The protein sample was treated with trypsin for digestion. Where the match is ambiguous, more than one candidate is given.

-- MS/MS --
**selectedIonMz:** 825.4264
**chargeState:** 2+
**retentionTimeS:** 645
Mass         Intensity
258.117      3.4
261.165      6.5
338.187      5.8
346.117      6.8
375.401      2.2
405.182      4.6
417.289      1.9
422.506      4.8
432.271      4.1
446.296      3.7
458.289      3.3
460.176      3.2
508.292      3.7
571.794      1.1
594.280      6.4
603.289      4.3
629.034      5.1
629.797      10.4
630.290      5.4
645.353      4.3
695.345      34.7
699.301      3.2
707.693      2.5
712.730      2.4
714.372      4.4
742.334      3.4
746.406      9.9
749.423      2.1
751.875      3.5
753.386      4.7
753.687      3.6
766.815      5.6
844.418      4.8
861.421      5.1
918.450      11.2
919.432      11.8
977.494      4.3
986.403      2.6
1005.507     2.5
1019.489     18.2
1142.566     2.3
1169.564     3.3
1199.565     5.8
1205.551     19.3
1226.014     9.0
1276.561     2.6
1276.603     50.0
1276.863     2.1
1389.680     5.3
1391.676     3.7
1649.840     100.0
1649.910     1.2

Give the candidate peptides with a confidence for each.
FLLAGETGDTHGLYR (high)

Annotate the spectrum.
1649.84 (parent), 1276.60 (y12), 695.35 (y13 2+), 1205.55 (y11), 1019.49 (y9), 918.45 (y8), 629.80 (y12-H2O 2+), 746.41 (y6), 261.17 (b2), 594.28 (y11-H2O 2+), 338.19 (y2), 1199.57 (b12), 630.29 (y12-NH3 2+), 1389.68 (y13), 861.42 (y7), 844.42 (y7-NH3), 714.37 (b7-H2O), 603.29 (y11 2+), 645.35 (y5), 508.29 (y4), 751.88 (y14 2+), 1005.51 (b10), 1142.57 (b11)

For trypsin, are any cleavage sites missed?
None present.

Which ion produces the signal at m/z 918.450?
At m/z 918.450: y8, corresponding to the last 8 residues (GDTHGLYR), charge 1+.

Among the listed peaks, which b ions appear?
b2, b10, b11 and b12.

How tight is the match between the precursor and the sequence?
The calculated m/z is 825.4177, so the error is +10.5 ppm.